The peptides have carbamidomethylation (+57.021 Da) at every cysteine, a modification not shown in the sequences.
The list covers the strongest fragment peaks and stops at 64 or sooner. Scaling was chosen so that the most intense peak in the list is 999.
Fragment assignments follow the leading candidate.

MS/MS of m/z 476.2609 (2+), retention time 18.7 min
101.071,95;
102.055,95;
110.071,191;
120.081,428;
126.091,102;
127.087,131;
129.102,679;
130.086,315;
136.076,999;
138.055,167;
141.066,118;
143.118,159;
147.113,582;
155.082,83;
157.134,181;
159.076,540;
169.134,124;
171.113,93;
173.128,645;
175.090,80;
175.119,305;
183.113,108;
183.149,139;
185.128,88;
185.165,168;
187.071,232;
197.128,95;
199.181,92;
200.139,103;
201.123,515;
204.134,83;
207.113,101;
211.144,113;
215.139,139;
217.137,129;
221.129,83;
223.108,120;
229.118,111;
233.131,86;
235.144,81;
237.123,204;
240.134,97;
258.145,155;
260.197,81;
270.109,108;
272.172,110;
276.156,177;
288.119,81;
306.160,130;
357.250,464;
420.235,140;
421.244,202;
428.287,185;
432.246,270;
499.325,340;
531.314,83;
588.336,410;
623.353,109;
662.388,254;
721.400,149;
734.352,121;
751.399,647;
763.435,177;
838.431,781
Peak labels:
* 147.11 = y1 +K
* 276.16 = y2 +E
* 432.25 = y4 +GV
* 531.31 = y5 +V
* 588.34 = y6 +G
* 751.40 = y7 +Y
* 838.43 = y8 +S
* 201.12 = b2 +IS
* 129.10 = y1-H2O
* 130.09 = y1-NH3
* 258.15 = y2-H2O
* 183.11 = b2-H2O
* 173.13 = a2
* 229.12 = int(VE)
* 102.06 = E immonium
* 136.08 = Y immonium
Ranked matches:
1. ISYGVGVEK 60%
2. VTYGVGVEK 40%
More than one sequence is compatible with the scan.

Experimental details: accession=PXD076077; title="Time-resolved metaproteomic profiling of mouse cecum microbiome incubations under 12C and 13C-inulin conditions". The sample was digested using trypsin. The measurements used Orbitrap Fusion as the mass spectrometer and HCD for fragmentation.